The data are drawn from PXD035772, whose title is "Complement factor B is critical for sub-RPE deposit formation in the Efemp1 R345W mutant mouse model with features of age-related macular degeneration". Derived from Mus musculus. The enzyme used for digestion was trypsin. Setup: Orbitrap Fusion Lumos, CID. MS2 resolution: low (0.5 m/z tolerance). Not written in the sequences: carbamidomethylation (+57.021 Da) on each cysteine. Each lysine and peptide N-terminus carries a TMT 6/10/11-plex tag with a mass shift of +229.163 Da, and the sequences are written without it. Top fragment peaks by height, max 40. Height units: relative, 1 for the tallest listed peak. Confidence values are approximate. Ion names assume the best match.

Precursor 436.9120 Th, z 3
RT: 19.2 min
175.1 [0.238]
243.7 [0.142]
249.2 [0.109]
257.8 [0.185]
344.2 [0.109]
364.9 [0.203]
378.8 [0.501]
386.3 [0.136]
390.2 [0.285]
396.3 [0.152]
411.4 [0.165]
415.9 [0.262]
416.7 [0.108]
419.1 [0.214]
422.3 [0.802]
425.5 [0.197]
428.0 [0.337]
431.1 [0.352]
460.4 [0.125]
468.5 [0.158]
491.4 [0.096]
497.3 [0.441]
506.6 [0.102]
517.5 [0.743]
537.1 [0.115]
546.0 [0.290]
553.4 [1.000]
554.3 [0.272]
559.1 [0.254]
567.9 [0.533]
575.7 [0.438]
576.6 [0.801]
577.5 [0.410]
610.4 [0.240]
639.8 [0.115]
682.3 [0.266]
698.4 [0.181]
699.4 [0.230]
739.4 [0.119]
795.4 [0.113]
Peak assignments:
* 175.1 = y1
* 257.8 = b2 2+
* 378.8 = b4 2+
* 386.3 = b1
* 390.2 = y3
* 431.1 = prec-H2O 3+
* 460.4 = b5 2+
* 497.3 = b2-NH3
* 517.5 = b6 2+
* 553.4 = y4
* 554.3 = y4 iso1
* 567.9 = b7 2+
* 610.4 = b3-NH3
* 682.3 = y5
* 795.4 = y6
Call: RQLEYNTR
Match confidence: 0.99
Runners-up: none found
Mods: only the fixed ones; Chemical formula: C53[13C]4H94N17[15N]O17; Theoretical neutral mass: 1307.7149 Da; Precursor error: -0.5 ppm; Intensity explained: 47%; Bond coverage: 7 of 7; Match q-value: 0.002; Protein match: Plakophilin-1 (Pkp1, P97350); Location: 475-482; Species: Mus musculus; Measured neutral mass: 1307.714 Da; Termini: one end was not made by the enzyme; Stretches of unproven order: none